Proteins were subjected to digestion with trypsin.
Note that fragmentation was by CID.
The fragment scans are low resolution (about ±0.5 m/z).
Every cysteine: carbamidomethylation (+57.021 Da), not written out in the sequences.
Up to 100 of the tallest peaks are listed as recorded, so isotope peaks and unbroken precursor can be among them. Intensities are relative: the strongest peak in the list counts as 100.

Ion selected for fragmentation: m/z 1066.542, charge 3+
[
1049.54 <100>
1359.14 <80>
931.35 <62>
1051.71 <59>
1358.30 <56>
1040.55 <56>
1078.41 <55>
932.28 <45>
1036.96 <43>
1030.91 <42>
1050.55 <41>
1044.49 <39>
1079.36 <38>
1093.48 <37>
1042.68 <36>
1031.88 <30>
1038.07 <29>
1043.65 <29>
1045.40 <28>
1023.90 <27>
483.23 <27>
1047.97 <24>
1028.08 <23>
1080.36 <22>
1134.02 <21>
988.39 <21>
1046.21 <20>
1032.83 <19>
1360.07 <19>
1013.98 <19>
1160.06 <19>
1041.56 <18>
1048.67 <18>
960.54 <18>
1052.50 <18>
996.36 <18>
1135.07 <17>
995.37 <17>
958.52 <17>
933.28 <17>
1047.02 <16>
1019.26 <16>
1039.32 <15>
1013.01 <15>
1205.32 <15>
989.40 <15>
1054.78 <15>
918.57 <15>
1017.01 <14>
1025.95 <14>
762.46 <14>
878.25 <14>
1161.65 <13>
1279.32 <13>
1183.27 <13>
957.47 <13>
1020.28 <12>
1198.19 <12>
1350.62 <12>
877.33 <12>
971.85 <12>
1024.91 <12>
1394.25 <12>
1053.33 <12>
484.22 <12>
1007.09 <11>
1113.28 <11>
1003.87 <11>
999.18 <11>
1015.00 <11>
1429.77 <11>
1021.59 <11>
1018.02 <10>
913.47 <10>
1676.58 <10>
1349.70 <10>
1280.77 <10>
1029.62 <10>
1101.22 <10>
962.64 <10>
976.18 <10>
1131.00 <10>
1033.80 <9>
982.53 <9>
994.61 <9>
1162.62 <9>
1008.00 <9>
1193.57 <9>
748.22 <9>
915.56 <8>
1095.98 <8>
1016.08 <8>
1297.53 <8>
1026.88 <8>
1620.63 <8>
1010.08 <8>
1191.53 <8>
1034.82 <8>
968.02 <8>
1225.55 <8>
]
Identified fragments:
b6+ 483.23
b6+ 13C 484.22
b9+ 748.22
b10+ 877.33
y8+ 931.35
y8+ 13C 932.28
b19++ 960.54
b20++ 1003.87
b21-H2O++ 1051.71
y9+ 1078.41
y9+ 13C 1079.36
b22++ 1134.02
y10+ 1191.53
y21++ 1225.55
y24++ 1358.30
Plausible peptides: {"AAVVAAPPAEPSEEEINPFSIFPSPLENFK": 0.60}
Neutral mass: 3196.604 Da